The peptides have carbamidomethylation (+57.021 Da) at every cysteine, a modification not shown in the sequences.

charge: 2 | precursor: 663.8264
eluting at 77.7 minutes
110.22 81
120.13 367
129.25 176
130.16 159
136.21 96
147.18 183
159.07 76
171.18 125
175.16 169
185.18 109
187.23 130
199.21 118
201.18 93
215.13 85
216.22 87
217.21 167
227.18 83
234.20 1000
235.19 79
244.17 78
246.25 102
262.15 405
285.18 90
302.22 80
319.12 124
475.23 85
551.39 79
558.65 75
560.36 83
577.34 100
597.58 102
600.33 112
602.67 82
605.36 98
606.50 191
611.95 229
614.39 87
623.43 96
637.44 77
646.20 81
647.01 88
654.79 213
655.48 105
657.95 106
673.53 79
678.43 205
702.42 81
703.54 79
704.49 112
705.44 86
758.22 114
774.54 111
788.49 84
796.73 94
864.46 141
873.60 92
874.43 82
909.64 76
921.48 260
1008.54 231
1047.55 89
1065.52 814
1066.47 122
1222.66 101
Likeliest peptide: NFGSGWTW(diox)LVK
Confidence in the match: 0.85
Elemental formula: C63H87N15O17 | Theoretical neutral mass: 1325.6404 Da | Intensity explained: 50% | Cleavages seen: 8 of 10 | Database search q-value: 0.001 | Observed mass: 1325.638 Da
Assigned peaks: 120.13 is imm(F); 147.18 is y1; 159.07 is imm(W); 234.20 is a2; 244.17 is b2-H2O; 246.25 is y2; 262.15 is b2; 302.22 is b3-NH3; 319.12 is b3; 560.36 is y4-NH3; 577.34 is y4; 654.79 is p-H2O(2+); 678.43 is y5; 864.46 is y6; 921.48 is y7; 1008.54 is y8; 1047.55 is y9-H2O; 1065.52 is y9; 1066.47 is y9 isotope

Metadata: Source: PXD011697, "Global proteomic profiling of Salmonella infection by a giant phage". The sample derives from Salmonella phage SPN3US. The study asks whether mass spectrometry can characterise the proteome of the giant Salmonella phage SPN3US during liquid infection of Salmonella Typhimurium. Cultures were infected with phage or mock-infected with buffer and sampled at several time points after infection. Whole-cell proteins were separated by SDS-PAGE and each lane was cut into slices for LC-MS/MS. Sample details: material: cells; medium: M9CA medium with glucose. Enzymatic digestion was performed using trypsin. Spectrometer: Orbitrap Fusion Lumos. Fragment tolerance: 0.5 m/z.